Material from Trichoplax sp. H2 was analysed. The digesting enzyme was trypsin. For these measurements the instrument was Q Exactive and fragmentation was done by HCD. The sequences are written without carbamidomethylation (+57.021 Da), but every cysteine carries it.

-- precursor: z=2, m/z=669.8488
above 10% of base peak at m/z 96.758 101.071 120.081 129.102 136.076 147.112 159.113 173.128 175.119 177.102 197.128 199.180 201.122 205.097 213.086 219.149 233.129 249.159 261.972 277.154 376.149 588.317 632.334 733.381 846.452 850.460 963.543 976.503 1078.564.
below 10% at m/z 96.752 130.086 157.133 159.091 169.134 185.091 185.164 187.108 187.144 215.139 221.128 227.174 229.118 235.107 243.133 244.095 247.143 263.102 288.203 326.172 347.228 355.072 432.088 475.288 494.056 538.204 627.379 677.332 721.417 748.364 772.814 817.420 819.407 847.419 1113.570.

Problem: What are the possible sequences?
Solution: YPDLEFVQSLK (prob. 99%)

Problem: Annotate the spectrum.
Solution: 101.07 imm. Q, 120.08 imm. F, 129.10 y1-H2O, 130.09 y1-NH3, 136.08 imm. Y, 147.11 y1, 233.13 a2, 326.17 int(PDL), 347.23 y3, 376.15 b3, 475.29 y4, 588.32 y10²⁺, 721.42 y6, 850.46 y7, 963.54 y8, 1078.56 y9

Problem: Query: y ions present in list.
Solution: y1, y3, y4, y6, y7, y8, y9 and y10.

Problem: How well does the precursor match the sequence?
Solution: Theoretical m/z = 669.8506, thus error = -2.7 ppm.

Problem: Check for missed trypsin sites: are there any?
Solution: No.

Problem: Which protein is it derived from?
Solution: Uncharacterized protein (TRIADDRAFT_20906, B3RNZ7, Trichoplax adhaerens), residues 194 to 204.